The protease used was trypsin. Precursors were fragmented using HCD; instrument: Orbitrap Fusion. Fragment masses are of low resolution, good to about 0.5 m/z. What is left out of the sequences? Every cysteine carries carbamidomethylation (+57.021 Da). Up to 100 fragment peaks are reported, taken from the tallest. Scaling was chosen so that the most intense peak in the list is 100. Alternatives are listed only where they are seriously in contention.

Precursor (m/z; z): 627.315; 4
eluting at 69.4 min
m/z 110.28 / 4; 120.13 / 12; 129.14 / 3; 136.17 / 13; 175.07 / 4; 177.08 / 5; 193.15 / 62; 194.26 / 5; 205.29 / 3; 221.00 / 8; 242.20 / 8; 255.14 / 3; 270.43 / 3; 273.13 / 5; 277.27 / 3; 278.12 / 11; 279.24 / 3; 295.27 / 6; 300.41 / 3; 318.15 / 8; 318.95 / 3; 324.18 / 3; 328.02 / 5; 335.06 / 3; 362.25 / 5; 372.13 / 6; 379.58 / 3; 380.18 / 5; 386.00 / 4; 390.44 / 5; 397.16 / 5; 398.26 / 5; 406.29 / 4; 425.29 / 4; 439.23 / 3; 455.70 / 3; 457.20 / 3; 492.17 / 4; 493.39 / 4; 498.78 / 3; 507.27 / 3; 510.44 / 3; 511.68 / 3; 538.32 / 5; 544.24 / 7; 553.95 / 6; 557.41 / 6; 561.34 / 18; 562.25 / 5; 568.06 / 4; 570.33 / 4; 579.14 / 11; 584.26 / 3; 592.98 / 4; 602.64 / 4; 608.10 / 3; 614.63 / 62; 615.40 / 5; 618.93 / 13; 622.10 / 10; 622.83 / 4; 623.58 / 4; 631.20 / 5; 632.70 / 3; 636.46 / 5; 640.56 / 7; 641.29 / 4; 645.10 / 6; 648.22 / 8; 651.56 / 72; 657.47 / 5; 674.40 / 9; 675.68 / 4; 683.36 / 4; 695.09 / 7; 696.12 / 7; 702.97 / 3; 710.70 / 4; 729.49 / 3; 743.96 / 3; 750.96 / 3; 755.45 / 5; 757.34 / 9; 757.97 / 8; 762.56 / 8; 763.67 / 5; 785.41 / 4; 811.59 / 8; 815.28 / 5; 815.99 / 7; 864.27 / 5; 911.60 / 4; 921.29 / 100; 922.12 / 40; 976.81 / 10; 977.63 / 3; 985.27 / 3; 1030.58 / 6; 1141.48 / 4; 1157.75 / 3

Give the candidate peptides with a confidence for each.
* GYGFIQPDDGGKDVFVHISAVER	99%

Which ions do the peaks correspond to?
921.29,y17 2+
614.63,y17 3+
193.15,a2
561.34,y5
136.17,Imm-Y
120.13,Imm-F
278.12,b3
579.14,y10 2+
757.34,y14 2+
674.40,y6
221.00,b2
636.46,y11 2+
562.25,y5 isotope
538.32,b5
175.07,y1
425.29,b4

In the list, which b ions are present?
b2, b3, b4 and b5.